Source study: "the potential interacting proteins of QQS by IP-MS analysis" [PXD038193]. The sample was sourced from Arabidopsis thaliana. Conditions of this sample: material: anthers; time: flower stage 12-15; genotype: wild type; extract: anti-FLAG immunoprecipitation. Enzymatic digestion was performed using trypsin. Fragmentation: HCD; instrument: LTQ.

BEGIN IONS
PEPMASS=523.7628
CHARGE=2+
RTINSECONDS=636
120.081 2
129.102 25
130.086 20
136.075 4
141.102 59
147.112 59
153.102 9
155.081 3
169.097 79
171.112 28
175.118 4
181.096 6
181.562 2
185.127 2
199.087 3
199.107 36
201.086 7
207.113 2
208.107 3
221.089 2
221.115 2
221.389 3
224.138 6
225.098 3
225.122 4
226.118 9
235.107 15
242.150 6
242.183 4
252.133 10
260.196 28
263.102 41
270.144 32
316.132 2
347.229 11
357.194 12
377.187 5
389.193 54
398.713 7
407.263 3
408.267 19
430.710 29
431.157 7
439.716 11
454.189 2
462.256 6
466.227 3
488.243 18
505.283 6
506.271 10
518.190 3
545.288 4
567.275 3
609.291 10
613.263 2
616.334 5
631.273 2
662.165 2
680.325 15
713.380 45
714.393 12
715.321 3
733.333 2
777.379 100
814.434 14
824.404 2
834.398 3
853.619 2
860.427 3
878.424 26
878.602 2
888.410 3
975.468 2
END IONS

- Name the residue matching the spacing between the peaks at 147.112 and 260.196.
  The difference is 113.084, which corresponds to leucine or isoleucine (L/I), residue mass 113.084.

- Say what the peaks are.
  y7 at 777.379; b2 at 169.097; y1 at 147.112; a2 at 141.102; y7++ at 389.193; y7-CH4SO at 713.380; int PT at 199.107; b3 at 270.144; y8-H2O++ at 430.710; y2 at 260.196; int PT-CO at 171.112; y8 at 878.424; y1-H2O at 129.102; y1-NH3 at 130.086; y9++ at 488.243; y6 at 680.325; y7-CH4SO++ at 357.194; y8++ at 439.716; y3 at 347.229; b3-H2O at 252.133; y5 at 609.291; int PAM[Oxidation]D at 431.157; int PT-H2O at 181.096; y4 at 462.256; a3 at 242.150; y2-H2O at 242.183; y5-CH4SO at 545.288; int PAM[Oxidation]DS at 518.190; int PAM[Oxidation]DSL at 631.273; int PAM[Oxidation] at 316.132

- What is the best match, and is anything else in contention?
  APTPAM[Oxidation]DSLK (confidence 99%)

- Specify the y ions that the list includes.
  y1, y2, y3, y4, y5, y6, y7, y8 and y9.